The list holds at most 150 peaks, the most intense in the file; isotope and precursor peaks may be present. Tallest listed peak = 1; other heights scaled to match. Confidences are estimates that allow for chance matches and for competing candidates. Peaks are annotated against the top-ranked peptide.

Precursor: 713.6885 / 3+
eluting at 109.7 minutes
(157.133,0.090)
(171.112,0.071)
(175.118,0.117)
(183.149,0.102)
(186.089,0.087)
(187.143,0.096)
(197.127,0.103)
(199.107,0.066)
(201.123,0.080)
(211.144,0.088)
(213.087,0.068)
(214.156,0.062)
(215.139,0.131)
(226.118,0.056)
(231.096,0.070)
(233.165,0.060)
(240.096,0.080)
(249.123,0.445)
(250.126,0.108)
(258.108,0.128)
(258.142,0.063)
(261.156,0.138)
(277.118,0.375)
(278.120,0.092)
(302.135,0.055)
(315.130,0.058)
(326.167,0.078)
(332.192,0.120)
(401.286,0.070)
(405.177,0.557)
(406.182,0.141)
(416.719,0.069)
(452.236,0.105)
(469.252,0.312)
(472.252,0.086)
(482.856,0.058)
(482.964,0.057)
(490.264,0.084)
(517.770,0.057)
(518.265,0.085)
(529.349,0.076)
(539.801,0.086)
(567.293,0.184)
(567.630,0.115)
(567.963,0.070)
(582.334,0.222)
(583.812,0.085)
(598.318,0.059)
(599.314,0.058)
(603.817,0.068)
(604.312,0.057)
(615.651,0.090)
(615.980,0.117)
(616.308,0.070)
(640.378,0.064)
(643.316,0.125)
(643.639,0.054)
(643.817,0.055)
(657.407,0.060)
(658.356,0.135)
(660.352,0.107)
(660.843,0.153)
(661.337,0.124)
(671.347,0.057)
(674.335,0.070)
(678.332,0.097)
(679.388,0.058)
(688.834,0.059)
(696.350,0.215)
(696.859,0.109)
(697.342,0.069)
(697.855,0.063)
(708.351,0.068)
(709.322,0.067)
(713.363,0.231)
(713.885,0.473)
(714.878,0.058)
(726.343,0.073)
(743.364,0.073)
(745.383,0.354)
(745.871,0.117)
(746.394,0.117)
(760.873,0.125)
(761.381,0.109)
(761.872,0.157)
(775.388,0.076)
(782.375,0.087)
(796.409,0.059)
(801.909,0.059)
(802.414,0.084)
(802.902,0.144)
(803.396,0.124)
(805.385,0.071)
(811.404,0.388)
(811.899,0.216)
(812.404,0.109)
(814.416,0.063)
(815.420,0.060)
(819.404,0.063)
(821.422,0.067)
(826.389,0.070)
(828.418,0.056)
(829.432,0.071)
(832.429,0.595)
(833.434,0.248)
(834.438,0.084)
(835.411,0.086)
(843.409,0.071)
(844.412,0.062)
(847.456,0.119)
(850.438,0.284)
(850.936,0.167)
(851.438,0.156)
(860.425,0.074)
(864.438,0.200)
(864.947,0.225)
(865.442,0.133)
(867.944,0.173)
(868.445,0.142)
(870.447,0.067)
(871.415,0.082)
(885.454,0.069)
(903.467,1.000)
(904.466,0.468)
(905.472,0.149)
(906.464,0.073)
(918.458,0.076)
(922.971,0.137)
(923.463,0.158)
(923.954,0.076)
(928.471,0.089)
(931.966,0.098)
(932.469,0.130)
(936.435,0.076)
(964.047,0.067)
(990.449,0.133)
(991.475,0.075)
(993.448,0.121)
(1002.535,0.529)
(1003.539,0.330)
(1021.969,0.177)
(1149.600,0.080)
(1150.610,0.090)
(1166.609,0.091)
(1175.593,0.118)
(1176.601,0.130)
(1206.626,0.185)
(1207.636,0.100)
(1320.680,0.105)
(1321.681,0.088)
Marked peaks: {"261.16": "y3 +GGK", "332.19": "y4 +A", "469.25": "y5 +H", "582.33": "y6 +I", "832.43": "y8 +SY", "416.72": "y8^2", "903.47": "y9 +A", "452.24": "y9^2", "1002.54": "y10 +V", "1149.60": "y11 +F", "1206.63": "y12 +G", "603.82": "y12^2", "1320.68": "y13 +N", "660.84": "y13^2", "696.35": "y14^2 +A", "760.87": "y15^2 +E", "811.40": "y16^2 +T", "867.94": "y17^2 +I", "931.97": "y18^2 +Q", "277.12": "b2 +FE", "405.18": "b3 +Q", "518.27": "b4 +I", "990.45": "b9", "814.42": "y8-18", "885.45": "y9-18", "802.90": "y16-17^2", "922.97": "y18-18^2", "249.12": "a2", "490.26": "a4", "171.11": "int(VA)", "186.09": "int(AN)", "187.14": "int(IT-28)", "197.13": "int(IT-18)", "213.09": "int(TE-18)", "215.14": "int(IT)", "231.10": "int(TE)", "240.10": "int(EQ-18)", "258.11": "int(EQ)", "302.14": "int(TEA)", "315.13": "int(EAN)", "250.13": "a2 M+1", "278.12": "b2 M+1", "406.18": "b3 M+1", "761.38": "y15^2 M+1", "803.40": "y16-17^2 M+1", "811.90": "y16^2 M+1", "812.40": "y16^2 M+2", "815.42": "y8-18 M+1", "833.43": "y8 M+1", "834.44": "y8 M+2", "868.45": "y17^2 M+1", "904.47": "y9 M+1", "905.47": "y9 M+2", "932.47": "y18^2 M+1", "1003.54": "y10 M+1", "1150.61": "y11 M+1", "1207.64": "y12 M+1", "1321.68": "y13 M+1"}
Proposed peptides:
#1 FEQITEANGFVASYIHAGGK [99%]
Modifications: none; Molecular formula: C97H143N25O30; Monoisotopic mass: 2138.0433 Da; Error: +0.2 ppm; Matched intensity: 53%; Bonds covered: 15 of 19; From protein: Elongation factor Ts (tsf, C0D9G5); Species: [Clostridium] asparagiforme; Residues the ladder does not order: F1-E2, S13-Y14, G18-K20

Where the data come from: Protease used: trypsin. Measured on Orbitrap Fusion.